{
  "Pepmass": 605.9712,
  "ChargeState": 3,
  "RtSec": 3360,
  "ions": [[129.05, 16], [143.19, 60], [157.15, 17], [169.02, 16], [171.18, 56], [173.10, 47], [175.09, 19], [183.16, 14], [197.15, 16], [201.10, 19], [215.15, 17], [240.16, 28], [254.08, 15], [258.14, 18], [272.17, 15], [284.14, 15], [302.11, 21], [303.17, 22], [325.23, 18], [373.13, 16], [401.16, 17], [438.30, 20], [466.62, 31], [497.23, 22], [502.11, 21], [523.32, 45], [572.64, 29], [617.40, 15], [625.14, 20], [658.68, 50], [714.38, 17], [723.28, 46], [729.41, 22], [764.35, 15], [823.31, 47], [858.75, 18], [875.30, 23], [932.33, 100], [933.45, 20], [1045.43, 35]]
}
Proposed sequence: VASLEGDVLGSYQH[Carbamidomethyl]GAR
Assignment confidence: more likely than not
Precursor neutral mass: 1814.892 Da
Peak labels:
- y1, 175.09
- y3, 303.17
- y4, 497.23
- y5, 625.14
- y7, 875.30
- y7++, 438.30
- y8, 932.33
- y8++, 466.62
- y9, 1045.43
- y9++, 523.32
- y10++, 572.64
- y12++, 658.68
- y13++, 723.28
- y15++, 823.31
- y16++, 858.75
- b2, 171.18
- b3, 258.14
- y1-H2O, 157.15
- y13-H2O++, 714.38
- b3-H2O, 240.16
- a2, 143.19
- y8 isotope, 933.45

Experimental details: This one is from Salmonella phage SPN3US. Sample details: material: cells; medium: M9CA medium with glucose. Peptides were produced with trypsin as the protease. For these measurements the instrument was Orbitrap Fusion Lumos. The fragment scans are low resolution (about ±0.5 m/z).